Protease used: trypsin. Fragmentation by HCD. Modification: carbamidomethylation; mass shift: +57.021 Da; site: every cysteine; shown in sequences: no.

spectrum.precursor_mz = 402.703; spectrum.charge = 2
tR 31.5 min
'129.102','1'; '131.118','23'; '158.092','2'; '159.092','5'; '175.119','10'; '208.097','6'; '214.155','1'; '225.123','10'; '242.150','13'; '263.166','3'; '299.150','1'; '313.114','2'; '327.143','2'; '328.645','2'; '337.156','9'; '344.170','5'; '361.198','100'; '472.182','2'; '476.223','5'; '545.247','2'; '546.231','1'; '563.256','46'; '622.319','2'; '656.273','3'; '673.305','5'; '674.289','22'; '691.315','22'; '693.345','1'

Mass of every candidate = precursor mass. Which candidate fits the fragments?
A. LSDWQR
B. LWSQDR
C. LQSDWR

Pick C, LQSDWR. In terms of matched b and y ions, the counts are 2 for A, 2 for B and 6 for C.

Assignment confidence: 0.99
Interpreted peaks: 158.09 -> y1-NH3, 159.09 -> W immonium, 175.12 -> y1, 214.16 -> a2, 225.12 -> b2-NH3, 242.15 -> b2, 337.16 -> y5-H2O(2+), 344.17 -> y2-NH3, 361.20 -> y2, 476.22 -> y3, 545.25 -> y4-H2O, 546.23 -> y4-NH3, 563.26 -> y4, 673.31 -> y5-H2O, 674.29 -> y5-NH3, 691.32 -> y5